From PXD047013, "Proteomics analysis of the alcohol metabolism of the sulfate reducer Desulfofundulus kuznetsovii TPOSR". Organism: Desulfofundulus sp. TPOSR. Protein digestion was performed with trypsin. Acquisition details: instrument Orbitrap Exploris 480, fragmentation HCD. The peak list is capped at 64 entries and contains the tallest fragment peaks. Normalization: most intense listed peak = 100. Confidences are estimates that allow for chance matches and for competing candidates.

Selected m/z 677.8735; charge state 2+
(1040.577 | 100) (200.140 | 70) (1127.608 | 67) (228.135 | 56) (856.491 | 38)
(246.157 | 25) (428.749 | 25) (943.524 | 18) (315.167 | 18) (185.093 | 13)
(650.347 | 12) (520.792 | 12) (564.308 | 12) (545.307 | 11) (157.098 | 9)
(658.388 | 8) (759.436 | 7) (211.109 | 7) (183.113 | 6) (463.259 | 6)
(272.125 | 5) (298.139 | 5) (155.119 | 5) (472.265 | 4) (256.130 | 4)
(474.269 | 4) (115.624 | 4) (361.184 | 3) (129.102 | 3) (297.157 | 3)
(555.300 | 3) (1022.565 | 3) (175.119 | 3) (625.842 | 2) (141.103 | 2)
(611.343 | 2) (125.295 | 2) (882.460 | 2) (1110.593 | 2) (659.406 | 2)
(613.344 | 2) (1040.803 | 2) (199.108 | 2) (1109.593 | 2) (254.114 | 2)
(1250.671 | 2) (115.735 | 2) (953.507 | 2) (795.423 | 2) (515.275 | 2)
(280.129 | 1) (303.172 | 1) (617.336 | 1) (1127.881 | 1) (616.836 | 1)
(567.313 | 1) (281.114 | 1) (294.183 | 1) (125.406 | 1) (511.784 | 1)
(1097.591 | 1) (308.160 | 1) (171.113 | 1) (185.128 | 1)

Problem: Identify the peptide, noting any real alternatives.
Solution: NISPSPTLAIDAR [99%]

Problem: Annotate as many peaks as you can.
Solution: int. SP-CO at 157.098, int. PT-CO at 171.113, y1+ at 175.119, int. SP at 185.093, int. LA at 185.128, int. PT at 199.108, a2+ at 200.140, b2-NH3+ at 211.109, b2+ at 228.135, y2+ at 246.157, int. SPS-H2O at 254.114, int. SPS at 272.125, b3-H2O+ at 297.157, b3-NH3+ at 298.139, b3+ at 315.167, y3+ at 361.184, y8++ at 428.749, y9-H2O++ at 463.259, y9++ at 472.265, y4+ at 474.269, y10-H2O++ at 511.784, y10++ at 520.792, y5+ at 545.307, y11-H2O++ at 555.300, y11++ at 564.308, int. PSPTLA at 567.313, int. PTLAID at 611.343, y6+ at 658.388, y7+ at 759.436, y8+ at 856.491, y9+ at 943.524, y10-H2O+ at 1022.565, y10+ at 1040.577, b11+ at 1109.593, b11+ isotope at 1110.593, y11+ at 1127.608

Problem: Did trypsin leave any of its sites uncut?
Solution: No.

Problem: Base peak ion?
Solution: The peak at m/z 1040.577 is the ion y10+, which here means the last 10 residues (PSPTLAIDAR), charge 1+.

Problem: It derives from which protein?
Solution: Aminotransferase (GFC01_16665, A0A6N7IXG5, Desulfofundulus thermobenzoicus), residues 9 to 21 (other genes whose proteins hold it: 1).

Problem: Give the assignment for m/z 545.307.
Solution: mz=545.307; ion=y5+; description=the last 5 residues (AIDAR), charge 1+